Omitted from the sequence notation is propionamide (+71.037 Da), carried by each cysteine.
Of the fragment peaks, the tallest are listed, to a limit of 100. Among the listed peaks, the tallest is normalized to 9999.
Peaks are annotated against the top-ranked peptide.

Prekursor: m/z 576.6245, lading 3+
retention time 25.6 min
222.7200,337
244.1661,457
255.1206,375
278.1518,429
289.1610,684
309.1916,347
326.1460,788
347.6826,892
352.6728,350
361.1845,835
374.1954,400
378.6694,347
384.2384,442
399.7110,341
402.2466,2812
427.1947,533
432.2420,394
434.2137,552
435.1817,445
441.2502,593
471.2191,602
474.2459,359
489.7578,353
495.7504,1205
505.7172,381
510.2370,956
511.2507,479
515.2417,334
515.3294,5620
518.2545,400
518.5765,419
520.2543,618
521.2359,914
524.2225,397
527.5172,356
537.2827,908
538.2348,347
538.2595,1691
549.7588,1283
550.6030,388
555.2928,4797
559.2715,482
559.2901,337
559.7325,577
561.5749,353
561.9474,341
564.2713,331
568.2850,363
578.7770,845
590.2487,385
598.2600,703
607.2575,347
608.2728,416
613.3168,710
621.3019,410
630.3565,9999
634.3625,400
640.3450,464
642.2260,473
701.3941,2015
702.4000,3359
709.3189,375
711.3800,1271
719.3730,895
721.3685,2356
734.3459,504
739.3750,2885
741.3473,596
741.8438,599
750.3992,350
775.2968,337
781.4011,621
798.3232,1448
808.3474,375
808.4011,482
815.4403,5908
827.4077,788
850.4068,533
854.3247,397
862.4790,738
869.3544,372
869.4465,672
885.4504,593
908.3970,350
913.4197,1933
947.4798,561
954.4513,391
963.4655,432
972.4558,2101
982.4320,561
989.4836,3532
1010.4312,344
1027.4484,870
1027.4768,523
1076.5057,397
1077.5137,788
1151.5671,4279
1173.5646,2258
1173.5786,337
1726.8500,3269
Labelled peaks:
m/z 630.3565: y5
m/z 815.4403: y7
m/z 515.3294: y4
m/z 555.2928: b5
m/z 989.4836: y8
m/z 739.3750: b7
m/z 402.2466: y3
m/z 721.3685: b7-18
m/z 1173.5646: y10
m/z 972.4558: y8-17
m/z 701.3941: y6
m/z 913.4197: b8
m/z 538.2595: b5-17
m/z 549.7588: b10(2+)
m/z 711.3800: a7
m/z 537.2827: b5-18
m/z 1027.4484: b9
m/z 578.7770: y10-17(2+)
m/z 361.1845: b7-18(2+)
m/z 326.1460: internal PNN
m/z 598.2600: b11-18(2+)
m/z 289.1610: y2
m/z 741.8438: y13-17(2+) iso1
m/z 741.3473: y13-17(2+)
m/z 441.2502: b4
m/z 427.1947: internal TPNN
m/z 384.2384: y3-18
m/z 278.1518: b5(2+)
m/z 1076.5057: y9
m/z 505.7172: b9-17(2+)
m/z 309.1916: b3-18
m/z 607.2575: b11(2+)
m/z 1010.4312: b9-17
m/z 399.7110: y7-17(2+)
ID: KTPNNPSCNADLINR, 99%
Calculated monoisotopic mass: 1726.8421 Da
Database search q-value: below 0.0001
Protein: Voltage-dependent calcium channel subunit alpha-2/delta-1 (CACNA2D1, P54289)
Protein positions: 690-704
Residues whose order the peaks leave open: K1-N4, N14-R15

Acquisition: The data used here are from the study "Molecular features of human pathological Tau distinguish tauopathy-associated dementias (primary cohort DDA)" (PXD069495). The sample material stems from Homo sapiens. Conditions of this sample: material: cerebral cortex; clinical group: chronic traumatic encephalopathy; extract: sarkosyl-insoluble fraction. The enzyme used for digestion was trypsin. Run on timsTOF Pro.